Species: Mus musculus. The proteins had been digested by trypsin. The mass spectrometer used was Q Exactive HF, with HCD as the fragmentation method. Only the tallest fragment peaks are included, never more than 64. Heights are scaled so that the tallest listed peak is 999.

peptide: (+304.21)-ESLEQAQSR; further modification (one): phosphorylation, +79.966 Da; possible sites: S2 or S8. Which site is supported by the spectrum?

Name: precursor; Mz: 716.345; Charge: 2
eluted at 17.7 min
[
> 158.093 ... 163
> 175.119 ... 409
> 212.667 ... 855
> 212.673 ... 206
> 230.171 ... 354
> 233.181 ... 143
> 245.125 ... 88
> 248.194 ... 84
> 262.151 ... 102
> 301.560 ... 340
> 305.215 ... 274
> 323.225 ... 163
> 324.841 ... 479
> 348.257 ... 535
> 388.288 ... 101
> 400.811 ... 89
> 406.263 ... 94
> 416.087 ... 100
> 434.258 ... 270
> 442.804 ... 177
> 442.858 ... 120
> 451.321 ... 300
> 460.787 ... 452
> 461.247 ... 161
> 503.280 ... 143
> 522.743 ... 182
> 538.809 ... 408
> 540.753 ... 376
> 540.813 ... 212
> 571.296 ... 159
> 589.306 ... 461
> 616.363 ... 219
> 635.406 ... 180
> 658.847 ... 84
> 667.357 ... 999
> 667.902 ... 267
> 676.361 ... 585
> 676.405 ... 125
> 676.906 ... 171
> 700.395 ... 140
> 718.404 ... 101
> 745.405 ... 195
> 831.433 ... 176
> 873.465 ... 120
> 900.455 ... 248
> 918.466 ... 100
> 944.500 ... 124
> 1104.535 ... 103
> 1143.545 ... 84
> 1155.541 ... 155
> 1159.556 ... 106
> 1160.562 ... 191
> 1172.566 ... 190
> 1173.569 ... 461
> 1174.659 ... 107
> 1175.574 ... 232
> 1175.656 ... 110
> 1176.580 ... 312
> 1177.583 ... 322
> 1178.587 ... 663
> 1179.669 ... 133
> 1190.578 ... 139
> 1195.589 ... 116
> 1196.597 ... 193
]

What is seen for y(4) at 461.247, y(5) at 589.306 and y(7) at 831.433 fits S2 and does not fit S8. site: S2 | peptide: (+304.21)-ES(+79.97)LEQAQSR.

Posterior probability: 99%
Ion assignments: [(158.093, "y(1)-NH3"), (175.119, "y(1)"), (245.125, "y(2)-NH3"), (262.151, "y(2)"), (305.215, "cleaved tag"), (406.263, "a(1)"), (434.258, "b(1)"), (461.247, "y(4)"), (503.280, "b(2)-H3PO4"), (571.296, "y(5)-H2O"), (589.306, "y(5)"), (616.363, "b(3)-H3PO4"), (667.357, "prec-H3PO4++"), (745.405, "b(4)-H3PO4"), (831.433, "y(7)"), (873.465, "b(5)-H3PO4"), (900.455, "y(8)-H3PO4"), (944.500, "b(6)-H3PO4")]